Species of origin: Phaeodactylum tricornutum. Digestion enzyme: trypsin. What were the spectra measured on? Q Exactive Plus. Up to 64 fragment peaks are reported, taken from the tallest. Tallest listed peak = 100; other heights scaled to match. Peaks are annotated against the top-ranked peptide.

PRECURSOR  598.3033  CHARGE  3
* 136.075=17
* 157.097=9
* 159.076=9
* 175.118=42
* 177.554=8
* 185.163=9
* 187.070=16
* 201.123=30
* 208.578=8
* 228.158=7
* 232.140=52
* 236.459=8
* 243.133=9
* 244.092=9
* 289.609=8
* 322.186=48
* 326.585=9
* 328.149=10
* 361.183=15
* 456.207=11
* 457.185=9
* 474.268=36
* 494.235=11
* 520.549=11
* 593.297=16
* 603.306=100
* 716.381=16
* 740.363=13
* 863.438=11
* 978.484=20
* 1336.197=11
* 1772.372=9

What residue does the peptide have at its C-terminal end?
Arginine, symbol R.

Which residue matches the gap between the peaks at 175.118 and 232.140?
The residue mass of glycine (G) is 57.021, which matches the gap of 57.022.

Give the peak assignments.
159.076 b_2 | 175.118 y_1 | 187.070 internal-EG | 201.123 internal-IS | 232.140 y_2 | 243.133 internal-IE | 361.183 y_3 | 456.207 b_5-H2O | 474.268 y_4 | 603.306 y_5 | 716.381 y_6 | 978.484 y_8

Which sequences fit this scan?
SAISDIEVDFIELEGR
Match confidence: secure, 99%

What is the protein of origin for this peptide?
Valine--tRNA ligase, mitochondrial (PHATRDRAFT_43016, B7FQC5), residues 266 to 281.

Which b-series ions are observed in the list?
b2.

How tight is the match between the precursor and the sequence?
The calculated m/z equals 598.3036; accordingly, the error equals -0.6 ppm.